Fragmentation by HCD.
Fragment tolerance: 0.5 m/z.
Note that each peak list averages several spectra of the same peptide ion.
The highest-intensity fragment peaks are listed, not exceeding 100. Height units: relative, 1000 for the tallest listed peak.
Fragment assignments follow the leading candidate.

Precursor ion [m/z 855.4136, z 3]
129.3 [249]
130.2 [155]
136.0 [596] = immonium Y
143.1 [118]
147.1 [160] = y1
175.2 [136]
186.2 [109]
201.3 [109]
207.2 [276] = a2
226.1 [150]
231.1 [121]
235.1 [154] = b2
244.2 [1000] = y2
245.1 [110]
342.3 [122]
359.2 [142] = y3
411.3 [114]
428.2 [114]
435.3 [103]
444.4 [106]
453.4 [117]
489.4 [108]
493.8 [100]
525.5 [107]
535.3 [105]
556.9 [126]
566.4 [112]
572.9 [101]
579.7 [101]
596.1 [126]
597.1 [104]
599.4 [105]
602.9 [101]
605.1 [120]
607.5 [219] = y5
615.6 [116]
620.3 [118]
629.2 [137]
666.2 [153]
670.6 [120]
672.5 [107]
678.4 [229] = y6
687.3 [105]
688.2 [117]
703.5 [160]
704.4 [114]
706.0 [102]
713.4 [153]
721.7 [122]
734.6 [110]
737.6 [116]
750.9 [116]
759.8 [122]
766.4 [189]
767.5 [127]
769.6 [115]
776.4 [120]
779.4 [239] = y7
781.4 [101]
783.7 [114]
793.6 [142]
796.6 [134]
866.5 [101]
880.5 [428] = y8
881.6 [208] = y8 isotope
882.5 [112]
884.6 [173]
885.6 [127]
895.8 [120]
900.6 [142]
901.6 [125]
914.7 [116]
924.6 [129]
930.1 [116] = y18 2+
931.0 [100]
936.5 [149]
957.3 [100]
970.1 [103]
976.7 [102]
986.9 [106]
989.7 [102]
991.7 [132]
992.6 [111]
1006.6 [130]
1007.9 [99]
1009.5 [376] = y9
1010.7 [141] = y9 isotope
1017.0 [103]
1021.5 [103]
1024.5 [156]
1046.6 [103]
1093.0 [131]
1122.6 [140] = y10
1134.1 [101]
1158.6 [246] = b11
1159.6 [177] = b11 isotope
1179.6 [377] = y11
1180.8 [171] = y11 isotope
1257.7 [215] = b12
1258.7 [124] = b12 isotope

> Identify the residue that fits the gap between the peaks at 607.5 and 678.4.
Gap: 70.9 | Match: alanine (A) | Residue mass: 71.0

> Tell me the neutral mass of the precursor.
Subtract 1.00728 from the m/z and multiply the result by 3: 2563.219 Da.

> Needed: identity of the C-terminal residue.
Residue: lysine (K).

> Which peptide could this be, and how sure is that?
{"YAQTELGHGSNVQGLETTATFDPK": "almost certain"}

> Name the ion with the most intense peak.
The ion at m/z 244.2 is y2, corresponding to the last 2 residues (PK), charge 1+.